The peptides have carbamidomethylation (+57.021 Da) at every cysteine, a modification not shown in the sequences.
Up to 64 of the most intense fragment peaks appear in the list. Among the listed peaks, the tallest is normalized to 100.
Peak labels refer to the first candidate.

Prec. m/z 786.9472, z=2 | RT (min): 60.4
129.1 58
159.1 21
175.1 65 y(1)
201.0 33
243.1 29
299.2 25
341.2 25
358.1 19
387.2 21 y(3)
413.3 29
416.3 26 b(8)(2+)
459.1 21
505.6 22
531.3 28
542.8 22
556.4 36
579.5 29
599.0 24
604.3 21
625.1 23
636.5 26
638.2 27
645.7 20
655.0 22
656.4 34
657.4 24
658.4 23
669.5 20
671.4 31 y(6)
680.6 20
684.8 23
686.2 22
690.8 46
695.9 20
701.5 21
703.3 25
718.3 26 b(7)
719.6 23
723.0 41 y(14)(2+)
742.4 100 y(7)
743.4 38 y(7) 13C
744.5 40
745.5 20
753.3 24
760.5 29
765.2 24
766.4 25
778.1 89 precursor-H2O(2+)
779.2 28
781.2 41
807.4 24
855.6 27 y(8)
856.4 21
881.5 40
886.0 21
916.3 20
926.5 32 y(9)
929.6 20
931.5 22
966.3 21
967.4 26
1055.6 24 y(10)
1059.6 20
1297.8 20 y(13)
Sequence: KFGGQEAIAGNILVR
Match probability: 0.99
Modifications: none
Formula: C70H117N21O20
Monoisotopic mass: 1571.8784 Da
Intensity explained: 29%
Bonds covered: 9 of 14
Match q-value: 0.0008
Source protein: 50S ribosomal protein L27 (rpmA, A0ABU5LQH5)

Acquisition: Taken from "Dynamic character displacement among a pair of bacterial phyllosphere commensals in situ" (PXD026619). Species listed for the study: Rhizobium sp. Leaf68 and Sphingomonas sp. Leaf257. The sample was digested using trypsin. Instrument: Orbitrap Fusion; fragmentation: HCD. MS2 resolution: low (0.5 m/z tolerance).